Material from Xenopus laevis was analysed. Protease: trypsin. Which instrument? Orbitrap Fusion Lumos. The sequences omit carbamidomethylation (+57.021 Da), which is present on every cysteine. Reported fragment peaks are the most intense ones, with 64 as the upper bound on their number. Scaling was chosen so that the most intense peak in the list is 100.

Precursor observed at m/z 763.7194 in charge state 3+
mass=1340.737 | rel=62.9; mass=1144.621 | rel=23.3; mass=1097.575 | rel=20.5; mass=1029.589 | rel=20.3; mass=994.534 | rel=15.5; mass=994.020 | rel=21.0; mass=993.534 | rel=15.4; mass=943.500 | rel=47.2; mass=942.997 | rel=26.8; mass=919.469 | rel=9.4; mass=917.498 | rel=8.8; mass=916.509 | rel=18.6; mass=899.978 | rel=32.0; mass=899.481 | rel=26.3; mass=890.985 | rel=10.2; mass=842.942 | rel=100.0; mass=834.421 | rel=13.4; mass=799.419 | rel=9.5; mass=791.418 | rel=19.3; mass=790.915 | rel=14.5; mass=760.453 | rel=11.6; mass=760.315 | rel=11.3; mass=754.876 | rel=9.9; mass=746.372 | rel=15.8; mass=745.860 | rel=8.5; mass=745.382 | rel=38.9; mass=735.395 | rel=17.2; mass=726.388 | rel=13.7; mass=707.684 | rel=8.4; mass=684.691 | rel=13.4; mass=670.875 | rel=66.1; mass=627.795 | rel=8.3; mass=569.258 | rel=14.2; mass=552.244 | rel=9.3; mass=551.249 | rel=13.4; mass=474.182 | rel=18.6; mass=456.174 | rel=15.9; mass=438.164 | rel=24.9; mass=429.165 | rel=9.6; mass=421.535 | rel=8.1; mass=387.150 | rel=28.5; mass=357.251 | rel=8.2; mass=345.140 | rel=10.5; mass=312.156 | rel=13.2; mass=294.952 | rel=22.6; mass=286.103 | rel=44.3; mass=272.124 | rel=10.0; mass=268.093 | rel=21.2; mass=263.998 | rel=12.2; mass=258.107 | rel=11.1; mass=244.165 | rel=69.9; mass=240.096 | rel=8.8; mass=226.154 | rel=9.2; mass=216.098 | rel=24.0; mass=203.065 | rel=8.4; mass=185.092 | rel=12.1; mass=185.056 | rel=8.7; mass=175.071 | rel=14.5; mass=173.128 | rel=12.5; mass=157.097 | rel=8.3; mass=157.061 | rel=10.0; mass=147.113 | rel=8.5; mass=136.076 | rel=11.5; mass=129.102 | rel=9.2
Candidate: DSTTSISQEPVDLSSKQELPK
Certainty: 99%
Mods: none | Molecular formula: C96H161N25O39 | Calculated monoisotopic mass: 2288.1384 Da | Precursor error: -0.9 ppm | Bond coverage: 14 of 20 | Neutral mass: 2288.136 Da | Residues whose order the peaks leave open: D1-S2, P10-V11, S14-E18
Labelled peaks: 842.942 y15++; 244.165 y2+; 670.875 y12++; 1340.737 y12+; 943.500 y17++ M+1; 286.103 b3-H2O+; 899.978 y16++ M+1; 387.150 b4-H2O+; 942.997 y17++; 899.481 y16++; 216.098 SQ internal; 1144.621 y10+; 1029.589 y9+; 791.418 y14-NH3++ M+1; 916.509 y8+; 474.182 b5-H2O+; 735.395 y13++; 993.534 y18++; 175.071 a2+; 790.915 y14-NH3++; 726.388 y13-H2O++; 834.421 y15-NH3++; 312.156 PVD internal; 258.107 QE internal; 345.140 SQE internal; 799.419 y14++; 129.102 y1-H2O+; 226.154 y2-H2O+; 240.096 QE-H2O internal; 185.056 b2-H2O+; 147.113 y1+; 203.065 b2+; 357.251 y3+